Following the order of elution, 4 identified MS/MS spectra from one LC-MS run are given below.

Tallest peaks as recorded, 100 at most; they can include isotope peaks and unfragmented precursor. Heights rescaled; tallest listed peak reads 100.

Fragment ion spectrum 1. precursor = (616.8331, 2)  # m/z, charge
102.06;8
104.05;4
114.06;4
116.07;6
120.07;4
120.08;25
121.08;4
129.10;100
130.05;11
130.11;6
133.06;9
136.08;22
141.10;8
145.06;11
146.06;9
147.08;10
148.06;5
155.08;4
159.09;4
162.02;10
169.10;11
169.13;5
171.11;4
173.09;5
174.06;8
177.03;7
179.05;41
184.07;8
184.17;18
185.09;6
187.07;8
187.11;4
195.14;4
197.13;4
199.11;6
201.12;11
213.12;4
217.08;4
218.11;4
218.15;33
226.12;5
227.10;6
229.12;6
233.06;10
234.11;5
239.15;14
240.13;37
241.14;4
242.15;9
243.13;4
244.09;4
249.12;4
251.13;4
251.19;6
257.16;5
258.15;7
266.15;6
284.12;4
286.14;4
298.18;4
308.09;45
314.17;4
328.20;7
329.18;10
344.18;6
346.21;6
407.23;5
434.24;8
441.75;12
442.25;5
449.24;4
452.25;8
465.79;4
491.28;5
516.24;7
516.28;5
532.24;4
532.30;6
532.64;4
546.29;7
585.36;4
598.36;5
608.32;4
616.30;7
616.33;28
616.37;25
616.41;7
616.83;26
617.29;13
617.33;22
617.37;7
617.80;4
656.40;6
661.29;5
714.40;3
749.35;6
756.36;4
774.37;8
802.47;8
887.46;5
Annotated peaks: y2 218.15, p²⁺ 616.83, p²⁺ isotope 617.33, y2-NH3 201.12, y3-NH3 329.18, y7 802.47, immonium E 102.06, b6 774.37, b1 174.06, y3-H2O 328.20, y3 346.21, b5 661.29, b7 887.46, immonium M 104.05, b4 532.24, y8²⁺ 465.79, p-NH3²⁺ 608.32, b6-H2O 756.36
Best match: (+42.01)-MEKTELIQKA, probability 90%

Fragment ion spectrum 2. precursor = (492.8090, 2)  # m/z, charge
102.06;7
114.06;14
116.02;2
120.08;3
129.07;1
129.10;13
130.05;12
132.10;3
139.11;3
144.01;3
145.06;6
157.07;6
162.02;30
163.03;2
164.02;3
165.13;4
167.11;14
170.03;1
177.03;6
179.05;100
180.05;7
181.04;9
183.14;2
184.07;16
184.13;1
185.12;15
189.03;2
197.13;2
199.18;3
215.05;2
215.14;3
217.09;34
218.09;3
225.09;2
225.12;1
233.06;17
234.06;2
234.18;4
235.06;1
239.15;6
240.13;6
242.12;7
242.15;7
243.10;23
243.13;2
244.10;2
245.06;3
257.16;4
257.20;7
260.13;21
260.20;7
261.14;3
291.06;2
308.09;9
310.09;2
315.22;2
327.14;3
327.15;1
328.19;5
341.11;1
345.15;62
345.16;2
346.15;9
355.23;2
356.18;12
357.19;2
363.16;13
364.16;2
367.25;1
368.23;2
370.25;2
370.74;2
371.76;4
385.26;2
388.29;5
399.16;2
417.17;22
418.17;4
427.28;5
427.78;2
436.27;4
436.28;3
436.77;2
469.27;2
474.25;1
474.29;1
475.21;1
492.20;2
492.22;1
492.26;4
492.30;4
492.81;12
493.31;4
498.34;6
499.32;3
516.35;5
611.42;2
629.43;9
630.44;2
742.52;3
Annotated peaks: b2 243.10, b1 114.06, p²⁺ 492.81, b3 356.18, y5 629.43, y2 260.20, immonium E 102.06, y4-H2O 498.34, y3 388.29, y7-H2O²⁺ 427.28, a3 328.19, y4 516.35, p²⁺ isotope 493.31, y6²⁺ 371.76, y6 742.52, y4-NH3 499.32, y1 132.10, y7²⁺ 436.28, y5 isotope 630.44, b4 469.27, b2 isotope 244.10, y7-H2O²⁺ isotope 427.78, y5²⁺ 315.22, b3 isotope 357.19
Best match: (+42.01)-AELIQKKL, probability 99%

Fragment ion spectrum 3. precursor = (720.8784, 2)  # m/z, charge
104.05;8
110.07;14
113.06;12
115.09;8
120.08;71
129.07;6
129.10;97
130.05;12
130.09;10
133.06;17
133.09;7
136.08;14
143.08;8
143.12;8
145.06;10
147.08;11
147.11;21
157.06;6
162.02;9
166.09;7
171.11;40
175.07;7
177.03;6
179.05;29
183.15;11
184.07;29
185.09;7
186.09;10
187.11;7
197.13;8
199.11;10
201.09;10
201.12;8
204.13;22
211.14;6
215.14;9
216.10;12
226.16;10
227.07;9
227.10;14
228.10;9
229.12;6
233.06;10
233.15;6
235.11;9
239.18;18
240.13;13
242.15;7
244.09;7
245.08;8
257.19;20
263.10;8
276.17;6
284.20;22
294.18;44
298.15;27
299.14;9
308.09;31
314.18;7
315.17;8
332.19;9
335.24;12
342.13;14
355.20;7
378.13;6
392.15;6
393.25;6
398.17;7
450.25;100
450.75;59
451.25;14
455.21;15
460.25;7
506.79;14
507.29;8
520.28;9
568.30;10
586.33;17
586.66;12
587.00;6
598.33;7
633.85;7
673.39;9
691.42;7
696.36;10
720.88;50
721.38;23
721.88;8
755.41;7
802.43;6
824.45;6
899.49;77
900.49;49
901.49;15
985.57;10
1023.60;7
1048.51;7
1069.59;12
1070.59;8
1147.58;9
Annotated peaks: y1-H2O 129.10, immonium F 120.08, p²⁺ 720.88, y2 294.18, p²⁺ isotope 721.38, y1 147.11, a2 147.08, y1-NH3 130.09, b12 1147.58, b3-H2O 228.10, p²⁺ 2nd isotope 721.88, b2 175.07, y12²⁺ 633.85, y11²⁺ 598.33, y9 1023.60, y6 691.42, b11 1048.51, y3 393.25, y2-H2O 276.17, b2-H2O 157.06
Best match: SSAGDGFKANLVFK, probability 99%

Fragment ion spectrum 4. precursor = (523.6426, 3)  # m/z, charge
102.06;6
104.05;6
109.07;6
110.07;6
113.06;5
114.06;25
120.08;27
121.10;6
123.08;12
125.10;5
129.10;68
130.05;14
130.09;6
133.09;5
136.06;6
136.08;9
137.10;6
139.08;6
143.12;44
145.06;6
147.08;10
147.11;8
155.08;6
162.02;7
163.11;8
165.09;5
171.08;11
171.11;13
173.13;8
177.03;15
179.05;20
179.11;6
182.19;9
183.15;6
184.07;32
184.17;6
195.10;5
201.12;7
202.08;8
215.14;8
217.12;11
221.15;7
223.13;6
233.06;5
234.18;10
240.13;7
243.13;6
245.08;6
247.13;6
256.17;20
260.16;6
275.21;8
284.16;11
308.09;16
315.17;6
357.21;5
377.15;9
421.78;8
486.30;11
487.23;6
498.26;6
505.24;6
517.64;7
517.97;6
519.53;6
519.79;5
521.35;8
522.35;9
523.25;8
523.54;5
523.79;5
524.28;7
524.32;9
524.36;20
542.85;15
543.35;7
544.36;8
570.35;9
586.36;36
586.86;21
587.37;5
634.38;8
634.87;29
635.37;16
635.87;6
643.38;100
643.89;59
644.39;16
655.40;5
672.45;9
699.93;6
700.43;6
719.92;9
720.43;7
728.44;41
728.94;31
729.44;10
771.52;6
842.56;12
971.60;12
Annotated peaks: y11²⁺ 643.38, y11²⁺ isotope 643.89, y13²⁺ 728.44, y10²⁺ 586.36, y13²⁺ isotope 728.94, y11-NH3²⁺ 634.87, b1 114.06, y10²⁺ isotope 586.86, a3 256.17, y11-NH3²⁺ isotope 635.37, y11²⁺ 2nd isotope 644.39, y9²⁺ 542.85, y1-NH3 130.05, y7 842.56, y8 971.60, b3 284.16, y8²⁺ 486.30, b2 171.08, y1 147.08, y13²⁺ 2nd isotope 729.44, y5 672.45, y13-NH3²⁺ 719.92, y7²⁺ 421.78, y11-H2O²⁺ 634.38, y4 544.36, p-H2O³⁺ 517.64, y9²⁺ isotope 543.35, y13-NH3²⁺ isotope 720.43, p-H2O³⁺ isotope 517.97, y6 771.52, y2-NH3 243.13, internal-LNS 315.17, y2 260.16, y11-NH3²⁺ 2nd isotope 635.87, immonium E 102.06, y12²⁺ isotope 700.43, y12²⁺ 699.93, y10²⁺ 2nd isotope 587.37
Best match: (+42.01)-AGLNSLEAVKRKIQ, probability 99%

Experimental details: The sample material stems from Mus musculus. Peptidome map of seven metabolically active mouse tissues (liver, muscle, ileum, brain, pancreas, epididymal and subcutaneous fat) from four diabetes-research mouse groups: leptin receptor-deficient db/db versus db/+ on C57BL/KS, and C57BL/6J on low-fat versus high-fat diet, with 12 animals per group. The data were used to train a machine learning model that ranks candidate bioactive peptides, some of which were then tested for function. Which protease was used? None; the peptides were measured undigested. Fragmentation by HCD.